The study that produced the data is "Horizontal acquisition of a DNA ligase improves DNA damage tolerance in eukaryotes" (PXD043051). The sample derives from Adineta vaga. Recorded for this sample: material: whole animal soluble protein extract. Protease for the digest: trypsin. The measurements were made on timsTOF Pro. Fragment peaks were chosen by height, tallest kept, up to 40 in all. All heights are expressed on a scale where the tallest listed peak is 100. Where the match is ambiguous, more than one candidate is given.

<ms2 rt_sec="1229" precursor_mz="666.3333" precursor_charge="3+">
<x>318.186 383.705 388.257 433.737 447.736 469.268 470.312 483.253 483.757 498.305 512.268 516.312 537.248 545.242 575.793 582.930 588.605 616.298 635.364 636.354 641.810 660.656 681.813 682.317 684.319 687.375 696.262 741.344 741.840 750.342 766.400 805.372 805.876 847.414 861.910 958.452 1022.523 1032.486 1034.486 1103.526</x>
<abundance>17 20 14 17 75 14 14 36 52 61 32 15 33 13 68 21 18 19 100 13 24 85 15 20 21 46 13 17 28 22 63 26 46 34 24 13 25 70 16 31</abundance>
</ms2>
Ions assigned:
388.257,y4
516.312,y5 +Q
687.375,y7 +GN
847.414,y8 +C(+57.02)
1032.486,y10 +GQ
1103.526,y11 +A
616.298,y12^2 +Q
681.813,y13^2 +M
750.342,y14^2 +H
498.305,b4
635.364,b5 +H
318.186,b5^2
766.400,b6 +M
383.705,b6^2
447.736,b7^2 +Q
483.253,b8^2 +A
1022.523,b9 +G
575.793,b10^2 +Q
684.319,b12^2 +C(+57.02)G
741.344,b13^2 +N
805.372,b14^2 +Q
861.910,b15^2 +I
958.452,y9-NH3
741.840,y14-NH3^2
470.312,a4
660.656,prec-NH3^3
682.317,y13^2+i
805.876,b14^2+i
Interpretation: REIVHMQAGQC(+57.02)GNQIGAK
Probability: 99%
PTMs: carbamidomethylation on C11
Molecular formula: C81H137N29O26S2
Monoisotopic mass: 1995.9731 Da
Precursor error: +2.5 ppm
Explained intensity: 79%
Bonds covered: 12 of 17
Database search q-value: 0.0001
Neutral mass: 1995.978 Da
Residues whose order the peaks leave open: R1-V4, G16-K18